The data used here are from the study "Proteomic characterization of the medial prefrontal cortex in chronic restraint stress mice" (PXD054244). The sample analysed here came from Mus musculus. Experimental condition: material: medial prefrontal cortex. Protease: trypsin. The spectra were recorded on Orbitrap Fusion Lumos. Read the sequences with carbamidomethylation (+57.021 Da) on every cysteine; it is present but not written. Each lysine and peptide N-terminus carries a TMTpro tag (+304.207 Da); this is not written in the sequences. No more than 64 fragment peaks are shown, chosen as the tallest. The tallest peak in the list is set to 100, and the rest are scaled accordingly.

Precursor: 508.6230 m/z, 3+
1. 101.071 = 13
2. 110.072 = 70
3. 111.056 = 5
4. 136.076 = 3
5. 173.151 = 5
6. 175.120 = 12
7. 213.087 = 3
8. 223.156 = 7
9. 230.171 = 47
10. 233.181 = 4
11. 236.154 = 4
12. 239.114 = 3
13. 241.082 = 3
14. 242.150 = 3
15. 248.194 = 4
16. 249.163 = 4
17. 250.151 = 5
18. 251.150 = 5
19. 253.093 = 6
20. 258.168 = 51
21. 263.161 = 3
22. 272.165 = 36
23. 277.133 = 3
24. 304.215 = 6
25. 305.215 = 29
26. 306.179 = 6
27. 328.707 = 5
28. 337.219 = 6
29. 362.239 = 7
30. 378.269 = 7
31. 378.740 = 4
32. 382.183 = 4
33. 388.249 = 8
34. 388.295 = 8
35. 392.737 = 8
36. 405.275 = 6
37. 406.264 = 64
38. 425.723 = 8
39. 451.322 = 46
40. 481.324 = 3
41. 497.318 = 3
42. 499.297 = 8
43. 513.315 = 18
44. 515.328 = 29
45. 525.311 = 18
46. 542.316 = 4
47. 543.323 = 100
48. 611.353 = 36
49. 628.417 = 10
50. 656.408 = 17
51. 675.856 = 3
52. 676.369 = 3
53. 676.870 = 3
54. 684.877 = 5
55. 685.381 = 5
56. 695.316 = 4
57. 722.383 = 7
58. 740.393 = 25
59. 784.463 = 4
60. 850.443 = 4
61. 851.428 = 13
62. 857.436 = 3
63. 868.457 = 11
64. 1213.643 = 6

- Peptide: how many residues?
  Residue count: 7.

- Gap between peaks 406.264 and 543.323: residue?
  The spacing of 137.059 matches histidine (H), whose residue mass is 137.059.

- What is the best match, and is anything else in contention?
  THIQECK [99%]

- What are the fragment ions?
  y(1) at 451.32, y(2) at 611.35, y(2)(2+) at 306.18, y(3) at 740.39, y(4) at 868.46, b(1) at 406.26, b(2) at 543.32, b(2)(2+) at 272.17, b(3) at 656.41, b(3)(2+) at 328.71, b(4) at 784.46, b(4)(2+) at 392.74, y(3)-18 at 722.38, y(4)-18 at 850.44, y(4)-17 at 851.43, y(4)-18(2+) at 425.72, b(2)-18 at 525.31, b(2)-18(2+) at 263.16, a(1) at 378.27, a(2) at 515.33, a(3) at 628.42, int HI-28 at 223.16, int IQ at 242.15, int HI at 251.15, imm(Q) at 101.07, imm(H) at 110.07, cleaved tag at 305.22

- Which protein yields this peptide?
  Mucolipin-1 (Mcoln1, Q99J21), residues 279 to 285.

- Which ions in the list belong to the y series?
  y1, y2, y3 and y4.

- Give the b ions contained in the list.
  b1, b2, b3 and b4.